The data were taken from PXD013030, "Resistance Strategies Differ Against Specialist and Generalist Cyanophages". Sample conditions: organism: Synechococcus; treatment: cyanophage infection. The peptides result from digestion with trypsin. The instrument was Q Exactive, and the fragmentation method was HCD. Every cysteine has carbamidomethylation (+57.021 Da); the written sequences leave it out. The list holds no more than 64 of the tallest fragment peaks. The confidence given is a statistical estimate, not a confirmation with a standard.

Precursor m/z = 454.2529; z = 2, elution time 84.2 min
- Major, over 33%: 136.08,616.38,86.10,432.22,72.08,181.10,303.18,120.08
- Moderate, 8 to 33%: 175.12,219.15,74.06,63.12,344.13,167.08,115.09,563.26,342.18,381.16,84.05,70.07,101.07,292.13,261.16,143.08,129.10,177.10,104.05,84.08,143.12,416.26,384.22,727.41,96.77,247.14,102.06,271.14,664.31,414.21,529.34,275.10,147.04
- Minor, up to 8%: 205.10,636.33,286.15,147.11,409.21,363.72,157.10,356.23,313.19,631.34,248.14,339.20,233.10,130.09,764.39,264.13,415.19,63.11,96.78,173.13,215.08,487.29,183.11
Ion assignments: 136.08 -> immonium Y; 616.38 -> y5; 86.10 -> immonium L/I; 303.18 -> y2; 175.12 -> y1; 84.05 -> immonium Q-NH3; 101.07 -> immonium Q; 292.13 -> b2; 416.26 -> y3; 727.41 -> y6-NH3; 529.34 -> y4; 275.10 -> b2-NH3; 286.15 -> y2-NH3; 363.72 -> y6-H2O++; 264.13 -> a2
Likeliest peptide: YQSLIQR (secure, 98%)
Mods: none
Precursor error: -1.2 ppm
Bond coverage: 5 of 6
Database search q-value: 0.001
Neutral mass: 906.491 Da
Order not fixed by the main ion series: Y1-Q2